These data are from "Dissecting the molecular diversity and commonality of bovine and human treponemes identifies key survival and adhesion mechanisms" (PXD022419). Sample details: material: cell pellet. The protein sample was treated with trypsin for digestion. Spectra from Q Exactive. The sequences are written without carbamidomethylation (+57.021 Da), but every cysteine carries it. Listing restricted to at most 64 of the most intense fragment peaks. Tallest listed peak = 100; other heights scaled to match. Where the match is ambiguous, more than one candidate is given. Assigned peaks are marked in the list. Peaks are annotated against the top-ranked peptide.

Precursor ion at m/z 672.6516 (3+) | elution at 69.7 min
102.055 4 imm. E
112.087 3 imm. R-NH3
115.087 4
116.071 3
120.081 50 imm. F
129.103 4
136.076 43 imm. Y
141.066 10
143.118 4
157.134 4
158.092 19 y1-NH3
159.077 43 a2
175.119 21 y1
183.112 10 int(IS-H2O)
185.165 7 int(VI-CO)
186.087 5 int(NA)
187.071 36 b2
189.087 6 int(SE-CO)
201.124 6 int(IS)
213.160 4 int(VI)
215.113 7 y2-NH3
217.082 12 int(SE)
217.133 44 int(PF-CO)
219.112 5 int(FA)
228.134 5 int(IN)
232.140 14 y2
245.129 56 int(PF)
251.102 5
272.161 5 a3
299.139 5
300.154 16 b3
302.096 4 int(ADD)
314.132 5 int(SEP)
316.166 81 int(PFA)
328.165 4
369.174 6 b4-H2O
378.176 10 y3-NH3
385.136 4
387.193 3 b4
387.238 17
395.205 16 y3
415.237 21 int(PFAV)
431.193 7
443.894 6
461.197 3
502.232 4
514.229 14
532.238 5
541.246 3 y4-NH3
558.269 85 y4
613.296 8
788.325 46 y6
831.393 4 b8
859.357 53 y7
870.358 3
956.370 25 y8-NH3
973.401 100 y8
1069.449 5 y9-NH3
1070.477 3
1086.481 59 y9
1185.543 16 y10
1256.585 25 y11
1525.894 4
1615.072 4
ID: DAISEPFAVINADDYYGR (prob. 0.99)
PTMs: none
Molecular formula: C90H130N22O31
Precursor mass error: +2.8 ppm
Share of listed intensity explained: 89%
Bond coverage: 13 of 17
Protein: Nucleotidyl transferase domain-containing protein (FUT82_15020, A0A0B7GYW3)
Location: 111-128
Neutral mass: 2014.933 Da